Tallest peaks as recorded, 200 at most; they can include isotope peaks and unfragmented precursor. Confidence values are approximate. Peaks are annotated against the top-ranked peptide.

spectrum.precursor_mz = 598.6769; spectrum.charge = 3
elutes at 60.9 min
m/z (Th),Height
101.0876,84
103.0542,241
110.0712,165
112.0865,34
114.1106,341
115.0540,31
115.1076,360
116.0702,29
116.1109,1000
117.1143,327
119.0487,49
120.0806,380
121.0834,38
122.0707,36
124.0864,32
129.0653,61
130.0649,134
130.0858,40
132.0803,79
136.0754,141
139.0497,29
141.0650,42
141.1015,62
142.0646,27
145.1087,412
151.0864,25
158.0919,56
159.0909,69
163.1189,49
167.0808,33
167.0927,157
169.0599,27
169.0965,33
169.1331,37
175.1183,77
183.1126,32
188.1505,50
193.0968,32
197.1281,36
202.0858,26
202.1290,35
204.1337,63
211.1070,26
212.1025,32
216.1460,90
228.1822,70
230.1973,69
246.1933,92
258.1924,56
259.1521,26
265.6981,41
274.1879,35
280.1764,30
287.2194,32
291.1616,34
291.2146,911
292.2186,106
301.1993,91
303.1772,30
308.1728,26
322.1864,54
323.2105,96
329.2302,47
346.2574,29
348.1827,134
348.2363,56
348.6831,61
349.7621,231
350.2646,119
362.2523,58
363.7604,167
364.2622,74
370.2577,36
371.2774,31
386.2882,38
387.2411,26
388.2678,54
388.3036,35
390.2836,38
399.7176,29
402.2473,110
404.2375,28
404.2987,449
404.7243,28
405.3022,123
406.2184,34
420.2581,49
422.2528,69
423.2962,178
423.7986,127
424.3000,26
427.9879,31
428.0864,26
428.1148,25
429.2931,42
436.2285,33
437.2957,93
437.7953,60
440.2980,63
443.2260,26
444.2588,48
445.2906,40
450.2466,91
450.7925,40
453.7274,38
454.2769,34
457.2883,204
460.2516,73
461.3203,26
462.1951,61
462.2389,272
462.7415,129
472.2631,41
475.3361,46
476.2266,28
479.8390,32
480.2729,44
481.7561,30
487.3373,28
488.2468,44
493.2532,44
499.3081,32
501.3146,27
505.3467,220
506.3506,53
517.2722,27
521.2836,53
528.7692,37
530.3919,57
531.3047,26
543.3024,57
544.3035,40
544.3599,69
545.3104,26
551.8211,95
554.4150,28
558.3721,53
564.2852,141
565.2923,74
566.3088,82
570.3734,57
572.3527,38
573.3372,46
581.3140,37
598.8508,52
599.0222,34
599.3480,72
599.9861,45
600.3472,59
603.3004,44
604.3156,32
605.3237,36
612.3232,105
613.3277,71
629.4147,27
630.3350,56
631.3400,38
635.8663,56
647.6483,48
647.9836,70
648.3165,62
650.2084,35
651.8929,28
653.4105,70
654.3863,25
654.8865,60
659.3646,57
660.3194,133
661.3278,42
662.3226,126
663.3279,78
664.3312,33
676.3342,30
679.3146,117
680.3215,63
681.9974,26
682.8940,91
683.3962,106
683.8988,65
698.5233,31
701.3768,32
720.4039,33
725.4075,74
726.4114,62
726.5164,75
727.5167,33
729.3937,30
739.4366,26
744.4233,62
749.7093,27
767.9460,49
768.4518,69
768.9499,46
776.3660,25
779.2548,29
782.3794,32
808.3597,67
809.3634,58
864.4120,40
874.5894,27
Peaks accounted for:
175.12  y1 +R
493.25  y4 +NFG
564.29  y5 +A
679.31  y6 +D
808.36  y7 +E
258.19  b1 +[+144.1021]-I
530.39  b2 +K[+144.1021]
265.70  b2++
726.52  b4 +PV
363.76  b4++
437.30  b5++ +F
158.09  y1-NH3
476.23  y4-NH3
230.20  a1
112.09  Imm-R-NH3
120.08  Imm-F
145.11  whole tag
114.11  reporter
115.11  reporter
116.11  reporter
117.11  reporter
121.08  Imm-F M+1
364.26  b4++ M+1
437.80  b5++ M+1
565.29  y5 M+1
680.32  y6 M+1
727.52  b4 M+1
809.36  y7 M+1
Likeliest peptide: [+144.1021]-IK[+144.1021]PVFIEDANFGR
Estimated confidence: strong, 90%
Close rivals: none
Molecular formula: C78[13C]6H132N20[15N]2O21
Calculated monoisotopic mass: 1793.0079 Da
Mass error: +0.5 ppm
Intensity explained: 28%
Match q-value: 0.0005
From protein: Voltage-dependent calcium channel subunit alpha-2/delta-1 (CACNA2D1, P54289)
Location: 145-157
Species: Homo sapiens
Precursor neutral mass: 1793.009 Da

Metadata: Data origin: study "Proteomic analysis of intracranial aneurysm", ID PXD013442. Species of origin: Homo sapiens. Recorded for this sample: material: brain vessel tissue; groups in itraq mix: control and three intracranial aneurysm subgroups (pooled). The protease here was trypsin. Which instrument and fragmentation? LTQ Orbitrap and HCD.